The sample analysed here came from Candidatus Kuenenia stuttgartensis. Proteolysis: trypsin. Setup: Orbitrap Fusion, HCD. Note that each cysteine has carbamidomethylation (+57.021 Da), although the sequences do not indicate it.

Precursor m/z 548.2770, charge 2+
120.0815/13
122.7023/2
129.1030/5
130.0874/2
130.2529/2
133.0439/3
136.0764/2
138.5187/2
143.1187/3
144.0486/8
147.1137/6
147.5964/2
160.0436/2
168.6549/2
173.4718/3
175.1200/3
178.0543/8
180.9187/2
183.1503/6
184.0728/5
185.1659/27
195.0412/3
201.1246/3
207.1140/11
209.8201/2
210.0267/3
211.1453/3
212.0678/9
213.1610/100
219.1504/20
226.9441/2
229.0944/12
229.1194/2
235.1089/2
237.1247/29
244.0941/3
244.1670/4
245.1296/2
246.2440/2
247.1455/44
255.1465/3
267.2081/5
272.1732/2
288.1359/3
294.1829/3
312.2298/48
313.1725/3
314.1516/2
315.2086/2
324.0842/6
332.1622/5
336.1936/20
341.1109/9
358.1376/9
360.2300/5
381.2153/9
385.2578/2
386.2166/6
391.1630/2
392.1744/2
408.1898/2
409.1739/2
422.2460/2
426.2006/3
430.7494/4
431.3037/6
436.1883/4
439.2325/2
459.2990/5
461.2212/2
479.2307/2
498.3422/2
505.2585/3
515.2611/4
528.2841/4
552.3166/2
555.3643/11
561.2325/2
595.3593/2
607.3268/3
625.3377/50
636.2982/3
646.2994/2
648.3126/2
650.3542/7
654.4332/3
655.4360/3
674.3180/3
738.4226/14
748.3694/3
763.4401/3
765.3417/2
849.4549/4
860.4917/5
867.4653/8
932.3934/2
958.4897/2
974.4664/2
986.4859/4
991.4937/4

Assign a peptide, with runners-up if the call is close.
* NNELPFSFK (prob. 0.99)

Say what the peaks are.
{"y5+": 625.3377, "y6+": 738.4226, "imm F": 120.0815, "b2+": 229.0944, "y3+": 381.2153, "b3-NH3+": 341.1109, "b3+": 358.1376, "b2-NH3+": 212.0678, "y7+": 867.4653, "y1+": 147.1137, "PFS internal": 332.1622, "y1-H2O+": 129.1030, "y4+": 528.2841, "y7-H2O+": 849.4549, "y2+": 294.1829, "y5++": 313.1725, "y5-H2O+": 607.3268, "y1-NH3+": 130.0874, "PFS-H2O internal": 314.1516, "PFSF internal": 479.2307}
Probably mixed in: DIRPITCEVGILPR, 3+, precursor 546.97. Ions: y1+ 175.1200, b2+ 229.1194, y2+ 272.1732, y3+ 385.2578, y4+ 498.3422, y5+ 555.3643, b5+ 595.3593, y6+ 654.4332